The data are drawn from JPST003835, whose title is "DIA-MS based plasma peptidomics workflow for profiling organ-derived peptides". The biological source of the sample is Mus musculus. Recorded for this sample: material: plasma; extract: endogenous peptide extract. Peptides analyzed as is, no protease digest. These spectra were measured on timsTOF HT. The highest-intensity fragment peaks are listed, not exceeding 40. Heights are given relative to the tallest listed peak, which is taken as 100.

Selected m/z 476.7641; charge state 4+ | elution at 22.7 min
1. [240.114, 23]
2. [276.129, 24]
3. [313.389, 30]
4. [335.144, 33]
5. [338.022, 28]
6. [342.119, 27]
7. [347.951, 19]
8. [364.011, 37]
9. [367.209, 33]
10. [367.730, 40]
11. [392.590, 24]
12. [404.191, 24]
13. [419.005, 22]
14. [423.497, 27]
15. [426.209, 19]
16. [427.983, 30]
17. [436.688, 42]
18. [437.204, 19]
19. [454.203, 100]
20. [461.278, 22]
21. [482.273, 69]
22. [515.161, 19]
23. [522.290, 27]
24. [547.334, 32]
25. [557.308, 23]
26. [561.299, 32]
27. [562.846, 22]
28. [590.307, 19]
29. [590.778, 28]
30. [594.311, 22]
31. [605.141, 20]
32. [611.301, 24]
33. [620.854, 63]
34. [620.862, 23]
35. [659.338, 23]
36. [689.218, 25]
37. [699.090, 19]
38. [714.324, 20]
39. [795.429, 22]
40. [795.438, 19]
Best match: HTQSPIFLGKVVDPTHK
ID confidence: 90%
Modifications: none
Monoisotopic mass: 1903.0316 Da
Error: -2.2 ppm
Bond coverage: 5 of 16
Protein match: Alpha-1-antitrypsin 1-1 (Serpina1a, P07758)
Location: 397-413
Residues the ladder does not order: H1-S4, F7-K10, V11-D13, P14-K17
What each peak is: {"454.203": "b4", "482.273": "y4", "620.854": "y11^2", "367.209": "y3-H2O", "276.129": "b5^2", "426.209": "a4", "795.438": "y7"}